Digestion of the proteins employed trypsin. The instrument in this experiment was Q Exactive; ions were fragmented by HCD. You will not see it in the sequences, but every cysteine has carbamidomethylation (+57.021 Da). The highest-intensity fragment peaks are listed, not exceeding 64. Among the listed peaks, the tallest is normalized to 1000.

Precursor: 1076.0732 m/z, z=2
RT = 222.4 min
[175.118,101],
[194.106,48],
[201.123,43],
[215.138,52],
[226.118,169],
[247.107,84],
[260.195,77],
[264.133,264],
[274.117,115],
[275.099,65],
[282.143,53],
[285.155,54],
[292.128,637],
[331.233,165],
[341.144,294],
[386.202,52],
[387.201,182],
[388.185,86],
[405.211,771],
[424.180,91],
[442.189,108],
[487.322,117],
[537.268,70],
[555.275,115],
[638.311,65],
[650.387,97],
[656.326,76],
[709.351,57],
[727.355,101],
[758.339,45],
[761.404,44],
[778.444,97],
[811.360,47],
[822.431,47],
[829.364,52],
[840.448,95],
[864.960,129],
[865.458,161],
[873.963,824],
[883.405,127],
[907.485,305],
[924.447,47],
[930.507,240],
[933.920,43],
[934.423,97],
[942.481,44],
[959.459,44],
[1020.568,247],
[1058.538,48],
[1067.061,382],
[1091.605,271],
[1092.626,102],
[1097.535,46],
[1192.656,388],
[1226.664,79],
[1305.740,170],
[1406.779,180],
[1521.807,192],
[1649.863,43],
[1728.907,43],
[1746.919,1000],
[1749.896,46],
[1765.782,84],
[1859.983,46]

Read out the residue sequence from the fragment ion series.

Neutral precursor mass: 2150.132 Da, from m/z 1076.0732 at charge 2+.

y fragments, read from the C-terminus, starting with one water and one proton (19.018):
y2 260.195: +241.177 = perhaps K + L/I (order unknown)
y3 331.233: +71.038 = A
y? 487.322: +156.089 = perhaps R, or G + V (order unknown)
y? 650.387: +163.065 = Y
y? 778.444: +128.057 = Q
y? 907.485: +129.041 = E
y? 1020.568: +113.083 = L/I
y? 1091.605: +71.037 = A
y? 1192.656: +101.051 = T
y? 1305.740: +113.084 = L/I
y? 1406.779: +101.039 = T
y? 1521.807: +115.028 = D
y? 1649.863: +128.056 = Q
y? 1746.919: +97.056 = P
From the last y ion to the whole peptide (MH+): 404.22 = unidentified residues

b ions: N-terminus first, starting mass one proton (1.007):
b2 292.128: +291.121 = perhaps Q + Y (order unknown)
b3 405.211: +113.083 = L/I

Together the steps give <gap 291.121>LPQDTLTALEQY<gap 156.089>A<gap 241.177>, with each open stretch written as its mass. I and L are not distinguished.

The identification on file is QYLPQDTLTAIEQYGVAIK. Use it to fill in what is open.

291.121 = QY (calculated 291.122)
156.089 = GV (calculated 156.090)
241.177 = IK (calculated 241.179)
Whole peptide: calculated 2150.126 Da, measured 2150.132.

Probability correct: 0.99
Assignments:
260.195	y2
331.233	y3
487.322	y5
650.387	y6
778.444	y7
907.485	y8
1020.568	y9
1091.605	y10
1192.656	y11
1305.740	y12
1406.779	y13
1521.807	y14
761.404	y14++
1649.863	y15
1746.919	y16
873.963	y16++
930.507	y17++
292.128	b2
405.211	b3
1728.907	y16-H2O
864.960	y16-H2O++
865.458	y16-NH3++
274.117	b2-H2O
275.099	b2-NH3
387.201	b3-H2O
388.185	b3-NH3
829.364	b7-NH3
264.133	a2
1067.061	p-H2O++
215.138	internal TL
226.118	internal PQ
341.144	internal PQD
442.189	internal PQDT
555.275	internal PQDTL
656.326	internal PQDTLT